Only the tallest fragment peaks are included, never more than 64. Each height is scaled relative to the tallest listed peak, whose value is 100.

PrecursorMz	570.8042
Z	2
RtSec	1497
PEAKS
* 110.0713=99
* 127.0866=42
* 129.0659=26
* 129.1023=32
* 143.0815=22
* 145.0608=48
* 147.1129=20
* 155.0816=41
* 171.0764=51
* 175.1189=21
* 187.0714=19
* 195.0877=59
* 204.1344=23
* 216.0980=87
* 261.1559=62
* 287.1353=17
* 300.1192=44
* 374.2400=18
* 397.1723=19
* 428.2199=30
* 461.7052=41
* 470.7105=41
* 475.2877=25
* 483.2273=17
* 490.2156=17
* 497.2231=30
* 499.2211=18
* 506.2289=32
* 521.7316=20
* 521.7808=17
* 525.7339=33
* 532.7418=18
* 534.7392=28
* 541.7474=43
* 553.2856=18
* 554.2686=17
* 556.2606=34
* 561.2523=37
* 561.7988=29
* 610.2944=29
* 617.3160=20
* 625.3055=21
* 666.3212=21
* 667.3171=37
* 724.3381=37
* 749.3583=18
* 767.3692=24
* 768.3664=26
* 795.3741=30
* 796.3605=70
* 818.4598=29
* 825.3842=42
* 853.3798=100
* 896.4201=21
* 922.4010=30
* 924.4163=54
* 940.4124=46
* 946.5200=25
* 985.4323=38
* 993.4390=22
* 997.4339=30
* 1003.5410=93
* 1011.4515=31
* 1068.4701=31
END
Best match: HGQTLETLGGK, probability 99%
Modified residues: none; Chemical formula: C48H81N15O17; Error: +0.3 ppm; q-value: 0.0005; Protein: Transforming growth factor-beta-induced protein ig-h3 (TGFBI, Q15582); Position in protein: 451-461; Species: Homo sapiens; Neutral mass: 1139.594 Da; Residues the ladder does not order: T4-E6
Peak identities: imm(H) at 110.0713; y1-H2O at 129.1023; y1 at 147.1129; b2 at 195.0877; y2 at 204.1344; y3 at 261.1559; internal-GQT at 287.1353; y4 at 374.2400; y5 at 475.2877; precursor-H2O^2 at 561.7988; b6 at 666.3212; b7-H2O at 749.3583; b7 at 767.3692; y8 at 818.4598; y9 at 946.5200; y10 at 1003.5410

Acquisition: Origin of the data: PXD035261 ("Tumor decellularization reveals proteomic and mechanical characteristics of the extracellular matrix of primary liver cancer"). Taxon: Homo sapiens. Digestion protease: trypsin. Precursors were fragmented using HCD; instrument: Orbitrap Fusion Lumos.